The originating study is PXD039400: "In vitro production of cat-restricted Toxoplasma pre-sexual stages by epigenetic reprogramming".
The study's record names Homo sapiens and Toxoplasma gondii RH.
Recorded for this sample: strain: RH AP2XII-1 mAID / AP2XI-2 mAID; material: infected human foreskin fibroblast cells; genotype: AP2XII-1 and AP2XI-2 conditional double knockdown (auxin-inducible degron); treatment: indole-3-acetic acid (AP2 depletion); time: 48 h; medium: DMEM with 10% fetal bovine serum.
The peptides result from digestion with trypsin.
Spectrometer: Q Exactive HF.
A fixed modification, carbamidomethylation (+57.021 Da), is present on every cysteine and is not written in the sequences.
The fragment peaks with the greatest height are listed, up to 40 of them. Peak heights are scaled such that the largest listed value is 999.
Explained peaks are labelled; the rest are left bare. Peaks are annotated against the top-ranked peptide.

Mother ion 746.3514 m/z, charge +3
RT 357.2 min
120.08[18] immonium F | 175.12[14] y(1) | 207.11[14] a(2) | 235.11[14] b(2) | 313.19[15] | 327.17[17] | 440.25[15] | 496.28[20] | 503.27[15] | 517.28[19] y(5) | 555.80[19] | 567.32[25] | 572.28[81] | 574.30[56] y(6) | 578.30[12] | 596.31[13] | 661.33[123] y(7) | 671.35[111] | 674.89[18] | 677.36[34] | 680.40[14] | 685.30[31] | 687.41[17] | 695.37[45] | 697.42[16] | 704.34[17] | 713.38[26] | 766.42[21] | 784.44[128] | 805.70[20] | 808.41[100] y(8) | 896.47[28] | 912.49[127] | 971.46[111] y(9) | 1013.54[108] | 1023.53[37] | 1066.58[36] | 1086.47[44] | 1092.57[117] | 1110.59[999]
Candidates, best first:
* SFFSLPETLEDYFSGAAAER (90%)
Modifications: none; Elemental formula: C102H145N23O34; Calculated monoisotopic mass: 2236.0324 Da; Backbone bonds with an ion: 7 of 19; Residues whose order the peaks leave open: S1-F2, F3-D11, A16-E19
Likely co-fragmented peptide: EALAQTVLAEVPTQLVSYFR/3 at m/z 745.74, with y(4) 572.28, y(5) 671.35, y(6) 784.44, y(8) 1013.54, y(9) 1110.59